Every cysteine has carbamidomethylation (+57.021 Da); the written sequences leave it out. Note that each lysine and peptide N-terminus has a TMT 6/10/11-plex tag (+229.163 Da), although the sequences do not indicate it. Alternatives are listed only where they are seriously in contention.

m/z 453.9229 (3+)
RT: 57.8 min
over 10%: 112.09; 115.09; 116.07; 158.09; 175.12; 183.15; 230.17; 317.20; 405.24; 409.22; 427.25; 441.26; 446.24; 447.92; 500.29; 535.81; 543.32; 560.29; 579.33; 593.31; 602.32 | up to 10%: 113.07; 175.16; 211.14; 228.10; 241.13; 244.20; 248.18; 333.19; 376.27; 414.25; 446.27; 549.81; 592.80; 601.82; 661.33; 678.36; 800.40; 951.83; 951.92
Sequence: SENTRPIASR, confident, 99%
Modifications: only the fixed ones
Formula: C53[13C]4H99N18[15N]O19
Theoretical neutral mass: 1358.7469 Da
Mass error: -0.0 ppm
Bonds covered: 9 of 9
Protein's organism: Chlamydomonas reinhardtii
Ions assigned: 112.09 = imm. R-NH3, 158.09 = y1-NH3+, 175.12 = y1+, 183.15 = int. PI-CO, 211.14 = int. PI, 230.17 = intact tag, 317.20 = b1+, 333.19 = y3+, 409.22 = b5++, 446.24 = b2+, 446.27 = y4+, 447.92 = parent-H2O+++, 543.32 = y5+, 549.81 = b8++, 560.29 = b3+, 661.33 = b4+, 800.40 = b5-NH3+

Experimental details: Source organism: Chlamydomonas reinhardtii. Sample details: method: TMT 6-plex, Q Exactive Plus. Proteins were digested with trypsin. Fragmentation | HCD.